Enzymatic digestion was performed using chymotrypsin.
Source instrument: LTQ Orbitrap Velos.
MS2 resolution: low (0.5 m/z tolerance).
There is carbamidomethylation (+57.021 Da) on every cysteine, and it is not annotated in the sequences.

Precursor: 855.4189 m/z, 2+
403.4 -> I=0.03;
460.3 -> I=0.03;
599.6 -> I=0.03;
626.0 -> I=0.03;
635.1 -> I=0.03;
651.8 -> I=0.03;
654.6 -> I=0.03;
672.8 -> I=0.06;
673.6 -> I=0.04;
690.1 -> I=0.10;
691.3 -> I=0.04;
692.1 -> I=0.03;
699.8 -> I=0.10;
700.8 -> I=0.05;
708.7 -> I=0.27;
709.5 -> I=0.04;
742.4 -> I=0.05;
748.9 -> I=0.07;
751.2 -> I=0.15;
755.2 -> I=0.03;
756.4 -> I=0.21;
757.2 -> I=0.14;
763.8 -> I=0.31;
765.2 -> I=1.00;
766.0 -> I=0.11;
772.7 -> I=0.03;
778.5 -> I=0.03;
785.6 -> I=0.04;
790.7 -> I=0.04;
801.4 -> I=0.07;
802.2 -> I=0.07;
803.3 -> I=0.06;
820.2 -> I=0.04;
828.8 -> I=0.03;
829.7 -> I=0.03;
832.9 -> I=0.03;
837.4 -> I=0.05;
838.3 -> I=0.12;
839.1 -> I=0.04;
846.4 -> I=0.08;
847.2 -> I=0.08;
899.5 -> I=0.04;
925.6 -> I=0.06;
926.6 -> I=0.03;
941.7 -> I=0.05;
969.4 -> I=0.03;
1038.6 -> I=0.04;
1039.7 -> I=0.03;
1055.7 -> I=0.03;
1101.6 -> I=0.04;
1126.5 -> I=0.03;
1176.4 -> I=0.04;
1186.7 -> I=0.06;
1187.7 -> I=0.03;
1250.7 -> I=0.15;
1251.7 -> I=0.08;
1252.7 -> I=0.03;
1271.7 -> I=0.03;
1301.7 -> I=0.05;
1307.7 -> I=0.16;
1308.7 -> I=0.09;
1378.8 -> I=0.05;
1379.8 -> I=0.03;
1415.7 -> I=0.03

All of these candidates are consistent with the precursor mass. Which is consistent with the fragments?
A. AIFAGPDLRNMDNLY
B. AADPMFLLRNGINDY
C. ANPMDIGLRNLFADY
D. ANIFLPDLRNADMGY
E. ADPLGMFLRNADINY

A, that is, AIFAGPDLRNMDNLY. b and y ions matched to peaks: 22 for A, 3 for B, 4 for C, 2 for D and 6 for E.

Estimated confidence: almost certain, 99%
Annotated peaks: b4+ = 403.4, b5+ = 460.3, y10++ = 626.0, y12++ = 690.1, b13++ = 708.7, y13++ = 763.8, b14++ = 765.2, b8+ = 785.6, parent-H2O++ = 846.4, y7+ = 925.6, y7+ iso1 = 926.6, b9+ = 941.7, b10+ = 1055.7, b11+ = 1186.7, b11+ iso1 = 1187.7, y10+ = 1250.7, y10+ iso1 = 1251.7, b12+ = 1301.7, y11+ = 1307.7, y11+ iso1 = 1308.7, y12+ = 1378.8, y12+ iso1 = 1379.8, b13+ = 1415.7